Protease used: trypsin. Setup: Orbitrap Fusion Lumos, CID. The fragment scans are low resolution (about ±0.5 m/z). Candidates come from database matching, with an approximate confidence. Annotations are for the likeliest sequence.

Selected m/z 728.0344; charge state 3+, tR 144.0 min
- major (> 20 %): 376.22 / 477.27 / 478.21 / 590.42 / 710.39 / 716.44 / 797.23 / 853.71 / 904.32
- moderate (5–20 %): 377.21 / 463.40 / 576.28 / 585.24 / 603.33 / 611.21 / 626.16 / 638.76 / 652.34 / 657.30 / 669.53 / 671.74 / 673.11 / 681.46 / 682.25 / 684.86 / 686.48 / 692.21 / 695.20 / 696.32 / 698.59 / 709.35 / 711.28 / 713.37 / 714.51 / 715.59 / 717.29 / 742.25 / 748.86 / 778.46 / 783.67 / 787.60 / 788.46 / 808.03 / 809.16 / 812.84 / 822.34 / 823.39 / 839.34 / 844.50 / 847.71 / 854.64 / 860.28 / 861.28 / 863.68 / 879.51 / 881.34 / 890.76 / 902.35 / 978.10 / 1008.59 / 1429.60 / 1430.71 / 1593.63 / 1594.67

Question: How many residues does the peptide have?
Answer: The peptide is 16 residues long.

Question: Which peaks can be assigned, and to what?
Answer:
- 376.22: y1
- 477.27: y2
- 590.42: y3
- 652.34: y8²⁺
- 692.21: b6-NH3
- 709.35: b6
- 715.59: b12²⁺
- 797.23: b13²⁺
- 822.34: b7
- 853.71: b14²⁺
- 879.51: b8
- 904.32: b15²⁺
- 1008.59: b9
- 1429.60: b12

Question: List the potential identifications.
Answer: AFYNNVLGEYEEYITK(+229.16)
Confidence in the match: almost certain, 99%

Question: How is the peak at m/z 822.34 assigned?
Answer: m/z 822.34: b7, the first 7 residues (AFYNNVL), charge 1+.

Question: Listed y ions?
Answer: y1, y2, y3 and y8.

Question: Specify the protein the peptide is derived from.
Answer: Ornithine aminotransferase, mitochondrial (OAT, P04181), residues 114 to 129.

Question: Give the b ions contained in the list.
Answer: b6, b7, b8, b9, b12, b13, b14 and b15.